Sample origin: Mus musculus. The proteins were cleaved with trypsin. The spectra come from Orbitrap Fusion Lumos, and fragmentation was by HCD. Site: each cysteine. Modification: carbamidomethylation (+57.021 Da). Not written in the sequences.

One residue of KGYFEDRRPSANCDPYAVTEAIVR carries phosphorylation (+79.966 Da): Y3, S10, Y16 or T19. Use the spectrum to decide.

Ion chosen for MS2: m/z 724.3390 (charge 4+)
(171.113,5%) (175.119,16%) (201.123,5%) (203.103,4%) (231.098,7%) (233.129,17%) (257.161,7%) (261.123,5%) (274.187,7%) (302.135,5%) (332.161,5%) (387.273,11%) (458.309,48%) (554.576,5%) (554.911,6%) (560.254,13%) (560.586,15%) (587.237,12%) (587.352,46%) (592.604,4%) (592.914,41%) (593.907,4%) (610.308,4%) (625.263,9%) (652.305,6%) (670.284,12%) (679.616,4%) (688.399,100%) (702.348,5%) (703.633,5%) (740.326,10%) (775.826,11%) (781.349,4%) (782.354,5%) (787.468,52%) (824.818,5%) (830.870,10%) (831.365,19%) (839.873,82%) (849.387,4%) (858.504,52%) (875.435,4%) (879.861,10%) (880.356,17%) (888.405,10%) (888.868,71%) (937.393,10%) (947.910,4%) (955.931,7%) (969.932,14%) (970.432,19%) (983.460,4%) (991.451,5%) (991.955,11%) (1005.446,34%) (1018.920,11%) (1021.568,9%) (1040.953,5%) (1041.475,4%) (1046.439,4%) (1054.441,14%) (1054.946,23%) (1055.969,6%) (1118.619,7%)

KGYFEDRRPS(ph)ANCDPYAVTEAIVR, with S10 as the site. The modification must be on S10, not on Y16, to fit b14 3+ at 592.914, b14 2+ at 888.868 and b15 2+ at 937.393. Evidence: b6 at 740.326 and y21 3+ at 849.387. Fits S10. Does not fit Y3. Fits S10, not T19: y6 at 688.399, y7 at 787.468 and b14 2+ at 888.868.

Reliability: secure, 99%
Explained peaks: 175.119 y1, 274.187 y2, 387.273 y3, 458.309 y4, 587.352 y5, 688.399 y6, 787.468 y7, 858.504 y8, 1021.568 y9, 1118.619 y10, 849.387 y21 3+, 740.326 b6, 888.868 b14 2+, 592.914 b14 3+, 937.393 b15 2+, 625.263 b15 3+, 1018.920 b16 2+, 679.616 b16 3+, 1054.441 b17 2+, 257.161 y2-NH3, 991.451 y17-NH3 2+, 332.161 b3-NH3, 702.348 b12-H3PO4 2+, 782.354 b13-H3PO4 2+, 839.873 b14-H3PO4 2+, 879.861 b14-H2O 2+, 880.356 b14-NH3 2+, 888.405 b15-H3PO4 2+, 969.932 b16-H3PO4 2+, 1005.446 b17-H3PO4 2+, 171.113 internal AV, 201.123 internal VT, 203.103 internal TE-CO, 231.098 internal TE, 233.129 internal PY-CO, 261.123 internal PY, 302.135 internal TEA, 970.432 b16-H3PO4 2+ 13C, 991.955 y17-NH3 2+ 13C, 1054.946 b17 2+ 13C